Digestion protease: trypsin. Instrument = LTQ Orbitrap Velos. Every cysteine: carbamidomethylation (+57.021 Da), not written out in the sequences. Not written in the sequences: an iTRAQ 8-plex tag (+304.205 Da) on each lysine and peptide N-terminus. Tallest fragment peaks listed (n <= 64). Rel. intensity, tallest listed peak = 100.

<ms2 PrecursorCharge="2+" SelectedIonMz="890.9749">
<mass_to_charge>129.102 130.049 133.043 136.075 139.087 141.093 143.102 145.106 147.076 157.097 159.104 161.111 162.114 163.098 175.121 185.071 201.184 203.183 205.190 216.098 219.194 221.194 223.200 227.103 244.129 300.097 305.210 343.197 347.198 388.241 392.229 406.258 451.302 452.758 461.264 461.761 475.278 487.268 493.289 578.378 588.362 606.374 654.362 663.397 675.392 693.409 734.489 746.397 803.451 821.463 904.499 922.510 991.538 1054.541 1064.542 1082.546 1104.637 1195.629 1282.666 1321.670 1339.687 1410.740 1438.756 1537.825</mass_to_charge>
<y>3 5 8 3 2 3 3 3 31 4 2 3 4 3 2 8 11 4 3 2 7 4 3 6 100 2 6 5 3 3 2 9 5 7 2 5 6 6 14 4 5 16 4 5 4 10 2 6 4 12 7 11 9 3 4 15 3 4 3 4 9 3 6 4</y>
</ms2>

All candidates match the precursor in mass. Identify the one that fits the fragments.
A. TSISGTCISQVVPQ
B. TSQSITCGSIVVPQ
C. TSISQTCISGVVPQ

C, which is TSISQTCISGVVPQ. Matched b and y ions: 10 for A, 11 for B and 15 for C.

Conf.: 0.99
Marked peaks: 147.076 y1 +Q, 244.129 y2 +P, 343.197 y3 +V, 406.258 b1 +T, 493.289 b2 +S, 606.374 b3 +I, 693.409 b4 +S, 821.463 b5 +Q, 922.510 b6 +T, 1082.546 b7 +C, 1195.629 b8 +I, 1282.666 b9 +S, 1339.687 b10 +G, 1438.756 b11 +V, 1537.825 b12 +V, 130.049 y1-NH3, 227.103 y2-NH3, 475.278 b2-H2O, 588.362 b3-H2O, 675.392 b4-H2O, 803.451 b5-H2O, 904.499 b6-H2O, 1064.542 b7-H2O, 1321.670 b10-H2O, 578.378 a3, 129.102 GV-CO internal, 157.097 GV internal, 216.098 SQ internal, 133.043 immonium C(cam), 305.210 tag ion